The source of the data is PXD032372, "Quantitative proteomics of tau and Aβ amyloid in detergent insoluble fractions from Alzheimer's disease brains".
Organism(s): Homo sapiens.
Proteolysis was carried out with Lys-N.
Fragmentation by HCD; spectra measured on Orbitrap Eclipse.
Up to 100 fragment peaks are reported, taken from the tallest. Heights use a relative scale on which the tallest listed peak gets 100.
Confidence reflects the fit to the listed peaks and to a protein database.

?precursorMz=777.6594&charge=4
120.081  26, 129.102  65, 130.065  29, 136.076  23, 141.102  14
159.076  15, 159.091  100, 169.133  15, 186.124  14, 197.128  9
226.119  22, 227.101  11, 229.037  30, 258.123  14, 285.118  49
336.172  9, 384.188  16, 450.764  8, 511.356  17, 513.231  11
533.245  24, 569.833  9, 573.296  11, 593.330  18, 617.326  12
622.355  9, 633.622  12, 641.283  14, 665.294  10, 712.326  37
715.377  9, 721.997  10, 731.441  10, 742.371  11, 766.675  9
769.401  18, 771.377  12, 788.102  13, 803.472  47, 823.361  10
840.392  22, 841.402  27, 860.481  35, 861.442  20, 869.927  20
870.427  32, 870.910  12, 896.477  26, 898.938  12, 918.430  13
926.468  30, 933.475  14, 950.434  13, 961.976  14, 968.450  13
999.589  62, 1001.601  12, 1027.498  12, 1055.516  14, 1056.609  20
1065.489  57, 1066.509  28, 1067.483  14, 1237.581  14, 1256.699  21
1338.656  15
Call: KVVLAYEPVWAIGTGK(cam)TATPQQAQEVHE (0.70)
Interpreted peaks: 136.08 imm Y | 159.08 internal-GT | 159.09 imm W | 169.13 internal-PV-28 | 197.13 internal-PV | 226.12 internal-PQ | 227.10 internal-EP | 258.12 internal-WA | 285.12 y2 | 384.19 y3 | 450.76 b8^2 | 511.36 b5 | 513.23 y4 | 533.25 y9^2 | 593.33 b10^2 | 641.28 y5 | 712.33 y6 | 803.47 b7 | 823.36 y7-17 | 840.39 y7 | 841.40 y15^2 | 869.93 y16^2 | 870.43 y16^2 M+1 | 926.47 y17^2 | 950.43 y8-18 | 961.98 y18^2 | 968.45 y8 | 999.59 b9 | 1065.49 y9 | 1237.58 y11 | 1256.70 b11